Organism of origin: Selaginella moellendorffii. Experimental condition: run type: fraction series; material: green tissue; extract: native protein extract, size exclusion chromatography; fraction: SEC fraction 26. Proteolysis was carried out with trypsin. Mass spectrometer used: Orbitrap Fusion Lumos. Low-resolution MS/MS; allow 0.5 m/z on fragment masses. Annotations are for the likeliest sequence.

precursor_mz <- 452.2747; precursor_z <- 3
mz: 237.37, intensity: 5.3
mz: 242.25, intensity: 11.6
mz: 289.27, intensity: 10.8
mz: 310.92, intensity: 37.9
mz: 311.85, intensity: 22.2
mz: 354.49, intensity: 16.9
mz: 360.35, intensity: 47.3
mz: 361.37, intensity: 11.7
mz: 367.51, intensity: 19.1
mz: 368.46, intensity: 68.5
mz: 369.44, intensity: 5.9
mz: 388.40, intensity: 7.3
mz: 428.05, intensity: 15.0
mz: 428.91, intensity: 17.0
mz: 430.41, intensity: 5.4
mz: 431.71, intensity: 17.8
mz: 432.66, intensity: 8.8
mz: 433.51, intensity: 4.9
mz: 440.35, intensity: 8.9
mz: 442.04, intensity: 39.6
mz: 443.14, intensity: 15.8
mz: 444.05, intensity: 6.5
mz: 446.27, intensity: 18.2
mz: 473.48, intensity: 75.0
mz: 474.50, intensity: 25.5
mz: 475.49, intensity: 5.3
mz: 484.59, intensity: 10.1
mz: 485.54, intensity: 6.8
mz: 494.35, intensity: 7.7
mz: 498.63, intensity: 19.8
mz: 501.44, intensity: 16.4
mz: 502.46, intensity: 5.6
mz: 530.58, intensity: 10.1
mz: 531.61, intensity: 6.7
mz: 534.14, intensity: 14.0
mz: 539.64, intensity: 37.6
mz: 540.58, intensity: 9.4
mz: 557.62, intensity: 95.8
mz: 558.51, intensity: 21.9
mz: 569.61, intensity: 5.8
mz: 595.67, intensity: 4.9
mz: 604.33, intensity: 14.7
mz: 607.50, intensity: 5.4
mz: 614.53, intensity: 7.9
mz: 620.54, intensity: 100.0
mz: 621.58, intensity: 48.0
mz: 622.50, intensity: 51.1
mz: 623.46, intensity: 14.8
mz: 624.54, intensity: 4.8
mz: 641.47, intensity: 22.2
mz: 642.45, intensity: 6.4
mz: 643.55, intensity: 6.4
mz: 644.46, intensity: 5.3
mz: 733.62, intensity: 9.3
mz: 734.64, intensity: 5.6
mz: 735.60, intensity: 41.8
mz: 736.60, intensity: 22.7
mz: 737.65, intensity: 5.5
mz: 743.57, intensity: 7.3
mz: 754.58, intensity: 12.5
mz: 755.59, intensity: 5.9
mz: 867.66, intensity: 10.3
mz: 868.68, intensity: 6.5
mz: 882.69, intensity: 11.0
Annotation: y3 (289.27), y4 (360.35), y5 (473.48), y5 2+ (237.37), y6 (620.54), y6 2+ (310.92), y7 (733.62), y7 2+ (367.51), y11 2+ (557.62), b2 (242.25), b6 (622.50), b7 (735.60), b7 2+ (368.46), b8 (882.69), b8 2+ (442.04), b9 2+ (498.63), b10 2+ (534.14), b11 2+ (569.61), y4 isotope (361.37), y5 isotope (474.50), b6 isotope (623.46), y7 isotope (734.64), b7 isotope (736.60)
Peptide call: LKPAPDIFLAAAK
Confidence: secure, 99%
Calculated monoisotopic mass: 1353.8020 Da | Share of listed intensity explained: 61% | Bonds covered: 7 of 12 | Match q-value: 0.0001 | Neutral mass: 1353.802 Da | Order not fixed by the main ion series: L1-K2, P3-D6, A12-K13